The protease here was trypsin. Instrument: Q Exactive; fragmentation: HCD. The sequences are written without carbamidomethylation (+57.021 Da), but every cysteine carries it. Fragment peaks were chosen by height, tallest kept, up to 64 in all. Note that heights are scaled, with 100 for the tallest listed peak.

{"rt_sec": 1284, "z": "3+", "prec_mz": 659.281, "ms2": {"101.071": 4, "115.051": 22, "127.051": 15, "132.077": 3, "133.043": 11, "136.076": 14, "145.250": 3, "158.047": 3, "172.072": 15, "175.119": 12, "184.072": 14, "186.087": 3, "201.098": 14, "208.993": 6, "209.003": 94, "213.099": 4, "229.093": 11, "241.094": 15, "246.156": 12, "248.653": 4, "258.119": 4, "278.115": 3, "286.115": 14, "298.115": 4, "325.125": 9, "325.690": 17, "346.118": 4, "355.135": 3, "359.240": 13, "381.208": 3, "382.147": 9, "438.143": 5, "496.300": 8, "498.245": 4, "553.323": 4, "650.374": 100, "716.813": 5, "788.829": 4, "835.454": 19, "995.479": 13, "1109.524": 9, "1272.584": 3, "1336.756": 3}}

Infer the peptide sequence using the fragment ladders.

At charge 3+, a precursor m/z of 659.281 gives a neutral mass of 1974.821 Da.

y series, reading in from the C-terminus, initial value water plus a proton (19.018):
y1 175.119: +156.101 = R
y2 246.156: +71.037 = A
y3 359.240: +113.084 = L/I
y4 496.300: +137.060 = H
y5 553.323: +57.023 = G
y6 650.374: +97.051 = P
y8 835.454: +185.080 = possibly A + N, or G + Q
y9 995.479: +160.025 = C(+57.02)
y10 1109.524: +114.045 = N
y11 1272.584: +163.060 = Y
Beyond the last y ion, up to the whole peptide (MH+): 703.24 = a stretch of undetermined residues

b ladder (N-terminus first), start = proton (1.007):
b? 115.051: +114.044 = maybe N, or G + G
b? 172.072: +57.021 = G
b? 229.093: +57.021 = G
b? 286.115: +57.022 = G

The complement of y 1272.584 lies 418.14 from b 286.115: a stretch of undetermined residues

Combined: [gap 114.044]GGG[gap 418.14]YNC[gap 185.080]PGHLAR. These steps give only the mass of each gap. Read L as L or I.

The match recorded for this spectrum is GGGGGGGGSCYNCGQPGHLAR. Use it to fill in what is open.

114.044 = GG (calculated 114.043)
418.14 = GGGSC(cam) (calculated 418.127)
185.080 = GQ (calculated 185.080)
Its calculated mass is 1974.817 Da, and the precursor gives 1974.821.

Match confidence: 99%
Ion assignments:
immonium Q: 101.07
b2: 115.05
immonium C(cam): 133.04
immonium Y: 136.08
b3: 172.07
y1: 175.12
int(GQ): 186.09
a4: 201.10
b4: 229.09
y2: 246.16
y4²⁺: 248.65
a5: 258.12
int(YN): 278.12
b5: 286.12
b6-H2O: 325.13
y6²⁺: 325.69
int(CGQ): 346.12
y3: 359.24
y7-NH3²⁺: 381.21
b7-H2O: 382.15
int(CYN): 438.14
y4: 496.30
y9²⁺: 498.25
y5: 553.32
y6: 650.37
y12²⁺: 716.81
y8: 835.45
y9: 995.48
y10: 1109.52
y11: 1272.58